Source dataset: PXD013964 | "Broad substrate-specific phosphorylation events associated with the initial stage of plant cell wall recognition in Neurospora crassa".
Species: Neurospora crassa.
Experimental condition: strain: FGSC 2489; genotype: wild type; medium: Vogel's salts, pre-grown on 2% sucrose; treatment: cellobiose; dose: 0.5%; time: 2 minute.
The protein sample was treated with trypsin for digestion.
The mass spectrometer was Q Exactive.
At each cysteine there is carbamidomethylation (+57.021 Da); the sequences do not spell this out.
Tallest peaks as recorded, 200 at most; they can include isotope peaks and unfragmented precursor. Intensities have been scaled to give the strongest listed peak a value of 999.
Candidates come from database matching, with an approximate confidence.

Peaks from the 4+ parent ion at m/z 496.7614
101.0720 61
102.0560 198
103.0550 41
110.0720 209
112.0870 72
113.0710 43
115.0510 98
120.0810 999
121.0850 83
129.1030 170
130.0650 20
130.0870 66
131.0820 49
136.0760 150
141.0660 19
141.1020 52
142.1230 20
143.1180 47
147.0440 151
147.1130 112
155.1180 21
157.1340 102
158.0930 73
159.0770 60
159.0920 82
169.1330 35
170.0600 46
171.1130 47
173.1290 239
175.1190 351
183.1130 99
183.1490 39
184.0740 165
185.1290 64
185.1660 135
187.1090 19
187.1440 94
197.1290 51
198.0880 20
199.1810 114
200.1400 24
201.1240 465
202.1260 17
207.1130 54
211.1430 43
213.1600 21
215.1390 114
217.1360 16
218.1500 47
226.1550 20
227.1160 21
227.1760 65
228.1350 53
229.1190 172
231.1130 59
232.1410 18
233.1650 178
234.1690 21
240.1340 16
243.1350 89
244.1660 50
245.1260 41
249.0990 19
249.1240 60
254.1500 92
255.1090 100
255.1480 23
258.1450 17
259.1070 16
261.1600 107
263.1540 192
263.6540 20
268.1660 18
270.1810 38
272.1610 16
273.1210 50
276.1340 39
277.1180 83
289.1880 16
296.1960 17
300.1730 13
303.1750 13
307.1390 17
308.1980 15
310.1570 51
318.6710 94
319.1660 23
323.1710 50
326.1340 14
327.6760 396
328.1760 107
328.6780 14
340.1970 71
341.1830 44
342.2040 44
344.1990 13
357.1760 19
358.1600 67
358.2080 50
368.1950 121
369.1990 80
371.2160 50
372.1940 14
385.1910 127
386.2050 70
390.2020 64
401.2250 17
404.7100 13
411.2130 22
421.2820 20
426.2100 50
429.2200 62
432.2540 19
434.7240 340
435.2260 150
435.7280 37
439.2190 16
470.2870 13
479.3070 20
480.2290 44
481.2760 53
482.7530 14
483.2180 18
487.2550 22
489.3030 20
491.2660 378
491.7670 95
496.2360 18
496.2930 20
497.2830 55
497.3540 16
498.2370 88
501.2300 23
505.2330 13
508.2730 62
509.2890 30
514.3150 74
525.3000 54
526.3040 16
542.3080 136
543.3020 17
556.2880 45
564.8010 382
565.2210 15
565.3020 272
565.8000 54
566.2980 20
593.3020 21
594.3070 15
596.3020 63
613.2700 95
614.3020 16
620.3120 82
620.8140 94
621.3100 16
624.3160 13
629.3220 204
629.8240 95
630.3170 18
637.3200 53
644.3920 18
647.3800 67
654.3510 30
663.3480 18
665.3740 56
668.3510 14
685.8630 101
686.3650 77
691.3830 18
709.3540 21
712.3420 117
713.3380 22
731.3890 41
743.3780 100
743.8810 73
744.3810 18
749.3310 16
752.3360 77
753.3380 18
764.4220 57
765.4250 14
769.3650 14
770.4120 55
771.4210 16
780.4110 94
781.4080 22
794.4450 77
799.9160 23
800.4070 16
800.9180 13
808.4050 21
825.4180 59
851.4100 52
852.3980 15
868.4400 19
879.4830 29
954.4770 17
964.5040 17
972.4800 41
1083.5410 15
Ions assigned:
102.0560: imm. E
110.0720: imm. H
112.0870: imm. R-NH3
115.0510: b2
120.0810: imm. F
121.0850: imm. F M+1
130.0870: y3³⁺
131.0820: int(GT-CO)
141.0660: int(GT-H2O)
158.0930: y1-NH3
159.0770: int(GT)
175.1190: y1
185.1660: int(LV-CO)
187.1440: int(TL-CO)
197.1290: int(TL-H2O)
199.1810: int(LL-CO)
201.1240: int(LD-CO)
202.1260: int(LD-CO) M+1
213.1600: int(LV)
215.1390: int(TL)
227.1760: int(LL)
229.1190: int(LD)
233.1650: int(FL-CO)
234.1690: int(FL-CO) M+1
243.1350: int(LE)
245.1260: a4
249.1240: int(EF-CO)
254.1500: int(GTL-H2O)
255.1090: b4-H2O
259.1070: int(EF-H2O)
261.1600: int(FL)
263.1540: y4²⁺
263.6540: y4²⁺ M+1
272.1610: int(GTL)
273.1210: b4
277.1180: int(EF)
318.6710: y5-H2O²⁺
319.1660: y5-NH3²⁺
327.6760: y5²⁺
328.1760: y5²⁺ M+1
328.6780: y5²⁺ M+2
342.2040: int(LLD)
358.1600: int(DLE)
358.2080: a5
368.1950: b5-H2O
371.2160: y3-NH3
372.1940: int(LEF-H2O)
385.1910: y6²⁺
386.2050: b5
390.2020: int(LEF)
426.2100: y7-NH3²⁺
434.7240: y7²⁺
435.2260: y7²⁺ M+1
435.7280: y7²⁺ M+2
480.2290: int(EHGR)
481.2760: b6-H2O
482.7530: y8-NH3²⁺
491.2660: y8²⁺
491.7670: y8²⁺ M+1
505.2330: int(DLEF)
508.2730: y4-NH3
525.3000: y4
526.3040: y4 M+1
556.2880: y9-NH3²⁺
564.8010: y9²⁺
565.3020: y9²⁺ M+1
565.8000: y9²⁺ M+2
566.2980: y9²⁺ M+3
596.3020: b7-H2O
620.3120: y10-H2O²⁺
620.8140: y10-NH3²⁺
621.3100: y10-NH3²⁺ M+1
629.3220: y10²⁺
629.8240: y10²⁺ M+1
637.3200: y5-NH3
654.3510: y5
685.8630: y11²⁺
686.3650: y11²⁺ M+1
743.3780: y12²⁺
743.8810: y12²⁺ M+1
744.3810: y12²⁺ M+2
752.3360: y6-NH3
753.3380: y6-NH3 M+1
769.3650: y6
799.9160: y13²⁺
851.4100: y7-NH3
868.4400: y7
964.5040: y8-NH3
ID: GGGTLLDLEFLVDEHGRR (0.99)
Calculated monoisotopic mass: 1983.0174 Da
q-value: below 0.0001